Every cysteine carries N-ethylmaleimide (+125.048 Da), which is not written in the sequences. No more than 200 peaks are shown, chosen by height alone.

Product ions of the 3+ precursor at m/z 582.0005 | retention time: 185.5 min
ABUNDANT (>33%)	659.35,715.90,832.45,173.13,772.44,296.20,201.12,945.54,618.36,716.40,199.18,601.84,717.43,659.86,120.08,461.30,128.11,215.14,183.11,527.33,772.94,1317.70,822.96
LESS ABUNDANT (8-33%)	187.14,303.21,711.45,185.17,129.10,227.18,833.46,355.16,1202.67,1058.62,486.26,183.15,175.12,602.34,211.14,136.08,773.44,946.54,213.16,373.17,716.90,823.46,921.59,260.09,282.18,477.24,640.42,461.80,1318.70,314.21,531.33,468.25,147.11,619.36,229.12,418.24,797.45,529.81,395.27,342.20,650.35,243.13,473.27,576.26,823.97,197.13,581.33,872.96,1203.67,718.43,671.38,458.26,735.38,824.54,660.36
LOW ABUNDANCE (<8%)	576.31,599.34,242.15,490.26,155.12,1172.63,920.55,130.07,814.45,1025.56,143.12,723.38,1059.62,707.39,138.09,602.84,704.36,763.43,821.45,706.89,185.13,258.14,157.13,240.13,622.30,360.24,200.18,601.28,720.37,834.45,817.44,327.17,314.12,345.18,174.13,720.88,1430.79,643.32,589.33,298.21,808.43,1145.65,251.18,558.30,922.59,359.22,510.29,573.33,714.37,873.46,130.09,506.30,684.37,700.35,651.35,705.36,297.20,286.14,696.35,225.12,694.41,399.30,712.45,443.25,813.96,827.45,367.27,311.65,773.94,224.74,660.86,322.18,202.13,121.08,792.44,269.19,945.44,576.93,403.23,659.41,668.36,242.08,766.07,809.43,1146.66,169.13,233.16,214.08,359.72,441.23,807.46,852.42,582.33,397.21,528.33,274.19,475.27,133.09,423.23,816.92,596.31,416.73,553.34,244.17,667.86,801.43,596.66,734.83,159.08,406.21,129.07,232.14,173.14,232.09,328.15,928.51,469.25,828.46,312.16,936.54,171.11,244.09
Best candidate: VTLLDGSLLDVSIDRK, probability 99%
Chemical formula: C76H134N20O26 | Calculated monoisotopic mass: 1742.9778 Da | Share of listed intensity explained: 65%
Fragment matches: y12++ = 659.35; y13++ = 715.90; y7 = 832.45; a2 = 173.13; y14++ = 772.44; b3-H2O = 296.20; b2 = 201.12; y8 = 945.54; y5 = 618.36; y13++ isotope = 716.40; internal LL-CO = 199.18; y11++ = 601.84; y6 = 717.43; y12++ isotope = 659.86; internal TL = 215.14; b2-H2O = 183.11; y14++ isotope = 772.94; y12 = 1317.70; y15++ = 822.96; internal TL-CO = 187.14; y2 = 303.21; y1-H2O = 129.10; internal LL = 227.18; y7 isotope = 833.46; y11 = 1202.67; y9 = 1058.62; y11++ isotope = 602.34; y14++ 2nd isotope = 773.44; y8 isotope = 946.54; internal LDGS = 373.17; y13++ 2nd isotope = 716.90; y15++ isotope = 823.46; internal DGS = 260.09; y12 isotope = 1318.70; b3 = 314.21; y4 = 531.33; y1 = 147.11; y5 isotope = 619.36; internal LD = 229.12; y3 = 418.24; y9++ = 529.81; internal LLD = 342.20; y12-H2O++ = 650.35; y8++ = 473.27; y15++ 2nd isotope = 823.97; internal TL-H2O = 197.13; y11 isotope = 1203.67; y6 isotope = 718.43; y12++ 2nd isotope = 660.36; b6 = 599.34; y9 isotope = 1059.62; y13-H2O++ isotope = 707.39; y11++ 2nd isotope = 602.84; y14-H2O++ = 763.43; y13-H2O++ = 706.89; internal GSL = 258.14; internal GSL-H2O = 240.13; internal LL-CO isotope = 200.18; y7 2nd isotope = 834.45; a2 isotope = 174.13; y13 = 1430.79; y10 = 1145.65; y6++ = 359.22; y10++ = 573.33; y1-NH3 = 130.09; b3-H2O isotope = 297.20; internal LDG = 286.14; internal TLLD = 443.25; y15-H2O++ = 813.96; y14++ 3rd isotope = 773.94; y12++ 3rd isotope = 660.86; b2 isotope = 202.13; b7-H2O = 668.36; internal DGS-H2O = 242.08; y10 isotope = 1146.66; y6++ isotope = 359.72; y7++ = 416.73; y8-NH3 = 928.51
Likely also present: ELPLALPALAR (2+), giving y1 = 175.12; b2 = 243.13; y5 = 527.33; y6 = 640.42; y7 = 711.45; y8 = 824.54; y9 = 921.59

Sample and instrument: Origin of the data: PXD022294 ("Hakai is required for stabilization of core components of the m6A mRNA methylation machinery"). Biological source: Drosophila melanogaster. Sample details: strain: S2R+; material: cells; genotype: control knockdown (lacZ dsRNA). Proteins were proteolysed with trypsin. Acquisition details: instrument Q Exactive Plus, fragmentation HCD.